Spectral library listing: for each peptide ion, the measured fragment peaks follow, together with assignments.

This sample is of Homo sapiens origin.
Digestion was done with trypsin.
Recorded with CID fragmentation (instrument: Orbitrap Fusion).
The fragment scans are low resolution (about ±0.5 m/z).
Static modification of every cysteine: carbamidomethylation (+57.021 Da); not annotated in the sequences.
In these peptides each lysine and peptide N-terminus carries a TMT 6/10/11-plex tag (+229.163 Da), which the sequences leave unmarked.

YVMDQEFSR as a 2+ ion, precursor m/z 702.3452
230.2	111	?
365.3	52	a(1)
376.3	51	?
392.3	45	y(3)-17
393.3	173	b(1)
409.2	134	y(3)
492.3	178	b(2)
623.5	138	b(3)
648.3	130	y(5)-18
649.3	124	?
666.3	980	y(5)
667.3	262	y(5) iso1
671.6	40	?
681.4	75	?
684.2	86	?
685.4	75	?
690.9	49	?
693.5	359	prec-18(2+)
737.4	45	?
738.4	999	b(4)
739.4	211	b(4) iso1
777.2	45	?
781.3	40	y(6)
806.0	70	?
866.5	53	b(5)
912.4	94	y(7)
913.3	47	y(7) iso1
978.6	47	b(6)-17
995.5	402	b(6)
996.5	70	b(6) iso1
1011.5	164	y(8)
1012.4	50	y(8) iso1
1142.6	61	b(7)
1174.5	82	?
1229.5	48	b(8)
1245.6	51	?
1246.6	205	?
1247.6	124	?
1248.6	151	?
1249.5	44	?
P(correct): 0.99

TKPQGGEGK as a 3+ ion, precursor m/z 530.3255
230.1	178	?
330.9	217	?
344.9	315	b(2)(2+)
358.7	118	?
376.3	51	y(1)
416.3	51	y(2)-17
433.3	146	y(2)
443.5	98	?
451.2	54	y(7)(2+)
451.9	42	?
452.8	52	?
457.4	146	b(4)(2+)
473.4	45	?
477.3	43	?
485.8	73	b(5)(2+)
498.8	184	?
501.1	80	?
512.3	152	?
514.5	81	b(6)(2+)
515.8	179	?
520.7	41	?
521.6	262	?
522.4	118	?
524.6	421	prec-18(3+)
579.0	118	b(7)(2+)
616.4	56	?
619.4	48	y(4)
629.8	129	y(8)(2+)
676.4	109	y(5)
680.5	164	?
681.3	46	?
688.5	58	b(2)
707.6	107	?
708.6	70	?
716.2	999	?
717.2	782	?
718.1	263	?
901.5	170	y(7)
902.5	133	?
903.5	61	?
P(correct): 0.99